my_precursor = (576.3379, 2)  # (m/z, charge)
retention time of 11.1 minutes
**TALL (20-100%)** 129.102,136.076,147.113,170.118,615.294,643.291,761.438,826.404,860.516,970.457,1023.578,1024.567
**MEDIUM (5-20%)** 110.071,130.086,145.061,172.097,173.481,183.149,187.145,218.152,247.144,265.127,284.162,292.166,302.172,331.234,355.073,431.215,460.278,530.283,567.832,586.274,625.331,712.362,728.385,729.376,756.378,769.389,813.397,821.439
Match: KYVSK[hydroxyisobutyryl]ELAK
How sure: probable, 90%
Runners-up: nothing close
PTMs: hydroxyisobutyrylation on K5
Chemical formula: C53H90N12O16
Share of listed intensity explained: 49%
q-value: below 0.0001
Observed mass: 1150.661 Da
Peak assignments: 147.113: y1 | 218.152: y2 | 331.234: y3 | 460.278: y4 | 761.438: y6 | 860.516: y7 | 1023.578: y8 | 292.166: b2 | 821.439: b6 | 129.102: y1-H2O | 130.086: y1-NH3 | 567.832: prec-NH3++ | 431.215: int(SK[hydroxyisobutyryl]E) | 530.283: int(VSK[hydroxyisobutyryl]E) | 136.076: imm(Y)

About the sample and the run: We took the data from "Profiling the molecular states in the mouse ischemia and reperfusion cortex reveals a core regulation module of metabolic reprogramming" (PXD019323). The sample was sourced from Mus musculus. Proteolysis: trypsin. Instrument: Q Exactive Plus, HCD.